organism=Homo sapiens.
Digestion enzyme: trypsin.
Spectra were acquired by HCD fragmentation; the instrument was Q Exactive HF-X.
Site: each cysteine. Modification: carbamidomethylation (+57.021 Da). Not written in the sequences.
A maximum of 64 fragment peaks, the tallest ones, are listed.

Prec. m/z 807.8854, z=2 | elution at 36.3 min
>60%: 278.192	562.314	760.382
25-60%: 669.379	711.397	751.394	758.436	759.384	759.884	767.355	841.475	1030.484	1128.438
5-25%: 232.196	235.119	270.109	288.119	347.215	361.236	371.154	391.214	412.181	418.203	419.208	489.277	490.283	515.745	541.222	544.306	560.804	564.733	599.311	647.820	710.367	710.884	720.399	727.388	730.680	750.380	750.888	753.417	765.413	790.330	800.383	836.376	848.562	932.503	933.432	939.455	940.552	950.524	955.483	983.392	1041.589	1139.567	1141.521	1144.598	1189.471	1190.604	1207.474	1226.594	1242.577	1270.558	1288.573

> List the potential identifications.
ADTTSTVT[+79.9663]PVPGQEK[+4.0251] (98%)

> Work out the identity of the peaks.
562.314 y5; 841.475 y8-98; 758.436 y7; 371.154 b4-18; 1139.567 y10; 412.181 PGQE internal; 955.483 b10-98; 1226.594 y11; 1041.589 y10-98; 544.306 y5-18; 939.455 y8; 288.119 b3; 270.109 b3-18; 391.214 y3-17

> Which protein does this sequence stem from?
Histone-lysine N-methyltransferase EHMT1 (EHMT1, Q9H9B1), residues 645 to 659.

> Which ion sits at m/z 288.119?
The peak at m/z 288.119 is the ion b3, which here means the first 3 residues (ADT), charge 1+.

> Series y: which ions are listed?
y5, y7, y8, y10 and y11.